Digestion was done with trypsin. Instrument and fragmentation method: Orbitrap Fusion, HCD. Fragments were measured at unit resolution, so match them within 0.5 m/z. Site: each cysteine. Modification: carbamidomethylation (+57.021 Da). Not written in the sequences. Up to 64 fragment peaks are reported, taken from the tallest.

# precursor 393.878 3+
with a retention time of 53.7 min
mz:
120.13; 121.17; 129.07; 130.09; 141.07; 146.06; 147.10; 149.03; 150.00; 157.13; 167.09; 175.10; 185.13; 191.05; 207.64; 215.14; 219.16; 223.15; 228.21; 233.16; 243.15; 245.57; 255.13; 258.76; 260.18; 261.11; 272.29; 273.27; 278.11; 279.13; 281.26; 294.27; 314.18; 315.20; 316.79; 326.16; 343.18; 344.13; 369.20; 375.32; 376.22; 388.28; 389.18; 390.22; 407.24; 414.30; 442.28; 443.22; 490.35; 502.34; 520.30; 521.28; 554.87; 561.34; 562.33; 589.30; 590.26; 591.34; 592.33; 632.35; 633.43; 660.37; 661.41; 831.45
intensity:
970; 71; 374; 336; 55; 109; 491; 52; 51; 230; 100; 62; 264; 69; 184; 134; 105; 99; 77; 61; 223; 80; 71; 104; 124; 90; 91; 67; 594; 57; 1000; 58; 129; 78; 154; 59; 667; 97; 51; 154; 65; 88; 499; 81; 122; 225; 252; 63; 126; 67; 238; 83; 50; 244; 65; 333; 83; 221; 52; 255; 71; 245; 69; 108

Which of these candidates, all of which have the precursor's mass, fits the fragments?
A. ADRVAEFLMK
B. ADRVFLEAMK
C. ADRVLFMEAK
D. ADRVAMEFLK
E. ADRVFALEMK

Pick E, ADRVFALEMK. Tally of matched b and y ions: 5 for A, 9 for B, 5 for C, 6 for D and 11 for E.

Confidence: very strong
Fragment ions: y1 = 147.10 | y2 = 278.11 | y3 = 407.24 | y4 = 520.30 | y5 = 591.34 | y9++ = 554.87 | b3 = 343.18 | b4 = 442.28 | b5 = 589.30 | b6 = 660.37 | y1-H2O = 129.07 | y2-H2O = 260.18 | y3-H2O = 389.18 | y4-H2O = 502.34 | b3-NH3 = 326.16 | a4 = 414.30 | imm. F = 120.13 | b4 M+1 = 443.22 | y4 M+1 = 521.28 | b5 M+1 = 590.26 | y5 M+1 = 592.33 | b6 M+1 = 661.41